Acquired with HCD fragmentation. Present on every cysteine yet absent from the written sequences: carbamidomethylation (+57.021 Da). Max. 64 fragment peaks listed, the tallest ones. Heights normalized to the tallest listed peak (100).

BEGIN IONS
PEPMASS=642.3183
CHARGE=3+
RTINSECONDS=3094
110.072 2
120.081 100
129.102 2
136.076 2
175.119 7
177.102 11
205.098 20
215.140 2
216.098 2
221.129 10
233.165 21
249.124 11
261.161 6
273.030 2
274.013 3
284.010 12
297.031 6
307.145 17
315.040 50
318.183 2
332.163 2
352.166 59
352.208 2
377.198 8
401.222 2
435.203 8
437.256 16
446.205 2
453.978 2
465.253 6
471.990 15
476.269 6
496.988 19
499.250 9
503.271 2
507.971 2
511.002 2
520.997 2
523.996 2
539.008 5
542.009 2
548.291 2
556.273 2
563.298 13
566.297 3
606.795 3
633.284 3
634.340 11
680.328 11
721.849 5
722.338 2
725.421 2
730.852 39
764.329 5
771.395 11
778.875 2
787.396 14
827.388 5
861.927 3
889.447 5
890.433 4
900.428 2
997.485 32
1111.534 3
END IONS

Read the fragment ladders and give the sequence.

Precursor (3+) at m/z 642.3183: neutral mass 1923.933 Da.

y series, C-terminal end first, starting from the mass of water plus a proton (19.018):
y1 175.119: +156.101 = R
y3 377.198: +202.079 = a mass that would fit A + M, or T + T
y4 476.269: +99.071 = V
y5 563.298: +87.029 = S
y6 634.340: +71.042 = A
y7 771.395: +137.055 = H
y8 900.428: +129.033 = E
y9 997.485: +97.057 = P
y10 1111.534: +114.049 = N
The gap from the last y ion to the whole peptide (MH+) is 813.41, which corresponds to a stretch of undetermined residues

The b ions, taken from the N-terminus, build up from a proton (1.007):
b2 205.098: +204.091 = a mass that would fit F + G
b3 352.166: +147.068 = F
b4 465.253: +113.087 = L/I
b5 566.297: +101.044 = T

Joining the ladders at b 566.297 and y 1111.534: 248.12 = a mass that would fit F + T

So far the sequence reads (204.091 Da)FLT(248.12 Da)NPEHASV(202.079 Da)R, with masses in place of the unread parts. I and L are not distinguished.

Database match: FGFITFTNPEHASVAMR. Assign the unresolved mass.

FG weighs 204.090, for the gap of 204.091.
FT weighs 248.116, for the gap of 248.12.
AM weighs 202.078, for the gap of 202.079.
Peptide mass: 1923.930 Da (calculated).

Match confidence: 99%
Labelled peaks: imm. H (110.072); imm. F (120.081); y1 (175.119); a2 (177.102); b2 (205.098); int IT (215.140); int TN (216.098); int TF-CO (221.129); int FI-CO (233.165); int TF (249.124); int FI (261.161); int GFI (318.183); b3 (352.166); y3 (377.198); int PEHA (435.203); a4 (437.256); b4 (465.253); y4 (476.269); y9 2+ (499.250); b5-H2O (548.291); y10 2+ (556.273); y5 (563.298); b5 (566.297); y11 2+ (606.795); y6 (634.340); y12 2+ (680.328); y13-H2O 2+ (721.849); y13-NH3 2+ (722.338); y13 2+ (730.852); y7 (771.395); y14-NH3 2+ (778.875); y14 2+ (787.396); y16 2+ (889.447); y8 (900.428); y9 (997.485); y10 (1111.534)